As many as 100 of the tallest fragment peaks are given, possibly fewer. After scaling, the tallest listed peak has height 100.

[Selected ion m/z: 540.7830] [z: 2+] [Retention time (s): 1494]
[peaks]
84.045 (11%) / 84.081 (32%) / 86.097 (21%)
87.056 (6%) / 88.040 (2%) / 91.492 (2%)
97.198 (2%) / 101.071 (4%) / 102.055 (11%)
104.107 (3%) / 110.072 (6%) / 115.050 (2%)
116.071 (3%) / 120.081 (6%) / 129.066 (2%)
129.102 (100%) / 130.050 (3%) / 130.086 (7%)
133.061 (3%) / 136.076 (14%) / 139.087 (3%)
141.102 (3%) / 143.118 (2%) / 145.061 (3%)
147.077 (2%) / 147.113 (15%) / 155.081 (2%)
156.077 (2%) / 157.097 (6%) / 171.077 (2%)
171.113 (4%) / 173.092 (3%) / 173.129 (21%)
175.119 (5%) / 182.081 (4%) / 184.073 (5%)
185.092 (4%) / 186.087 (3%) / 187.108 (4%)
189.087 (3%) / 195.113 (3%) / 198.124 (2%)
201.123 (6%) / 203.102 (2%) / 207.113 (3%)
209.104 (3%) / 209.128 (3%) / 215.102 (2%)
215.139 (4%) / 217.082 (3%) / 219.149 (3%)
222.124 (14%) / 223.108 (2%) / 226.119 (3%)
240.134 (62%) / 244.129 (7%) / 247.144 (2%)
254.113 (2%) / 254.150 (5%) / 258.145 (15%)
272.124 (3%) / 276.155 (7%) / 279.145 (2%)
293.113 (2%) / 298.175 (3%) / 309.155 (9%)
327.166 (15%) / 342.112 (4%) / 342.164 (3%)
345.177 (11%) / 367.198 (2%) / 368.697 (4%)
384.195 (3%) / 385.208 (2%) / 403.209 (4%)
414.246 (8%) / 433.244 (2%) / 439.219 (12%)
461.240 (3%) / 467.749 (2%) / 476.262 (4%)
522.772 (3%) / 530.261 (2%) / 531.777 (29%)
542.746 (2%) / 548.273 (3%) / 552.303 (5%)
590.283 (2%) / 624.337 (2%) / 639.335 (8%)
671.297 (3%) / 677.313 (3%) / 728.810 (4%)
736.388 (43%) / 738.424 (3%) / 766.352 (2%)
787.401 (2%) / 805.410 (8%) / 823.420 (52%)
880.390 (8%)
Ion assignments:
m/z 147.113: y1 +K
m/z 276.155: y2 +E
m/z 439.219: y3 +Y
m/z 552.303: y4 +L
m/z 639.335: y5 +S
m/z 736.388: y6 +P
m/z 368.697: y6 2+
m/z 823.420: y7 +S
m/z 476.262: y8 2+ +K
m/z 258.145: b2 +EK
m/z 345.177: b3 +S
m/z 805.410: b7
m/z 403.209: b7 2+
m/z 129.102: y1-H2O
m/z 130.086: y1-NH3
m/z 467.749: y8-NH3 2+
m/z 240.134: b2-H2O
m/z 327.166: b3-H2O
m/z 624.337: b6-H2O
m/z 787.401: b7-H2O
m/z 102.055: a1
m/z 531.777: precursor-H2O 2+
m/z 157.097: SP-CO internal
m/z 173.129: SL-CO internal
m/z 185.092: SP internal
m/z 201.123: SL internal
m/z 254.113: SPS-H2O internal
m/z 272.124: SPS internal
m/z 293.113: YE internal
m/z 298.175: PSL internal
m/z 385.208: SPSL internal
m/z 461.240: PSLY internal
m/z 590.283: PSLYE internal
m/z 84.045: imm(E-H2O)
m/z 84.081: imm(K-NH3)
m/z 86.097: imm(L/I)
m/z 136.076: imm(Y)
Top hit: EKSPSLYEK [confident, 99%]
PTMs: none
Calculated monoisotopic mass: 1079.5499 Da
Error: +1.4 ppm
Backbone bonds with an ion: 8 of 8
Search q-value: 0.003
From protein: Fatty-acid and retinol-binding protein 2 (far-2, P34383)
Protein's organism: Caenorhabditis elegans
Neutral mass: 1079.551 Da
Stretches of unproven order: none

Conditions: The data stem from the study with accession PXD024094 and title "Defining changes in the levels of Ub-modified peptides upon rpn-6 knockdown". The biological material was derived from Caenorhabditis elegans. Recorded for this sample: material: whole worms; genotype: wild type; time: day 5 of adulthood; extract: diGly (K-ε-GG) peptide enrichment; treatment: vector RNAi (control). Proteolysis was carried out with trypsin. Measured on Q Exactive HF (HCD).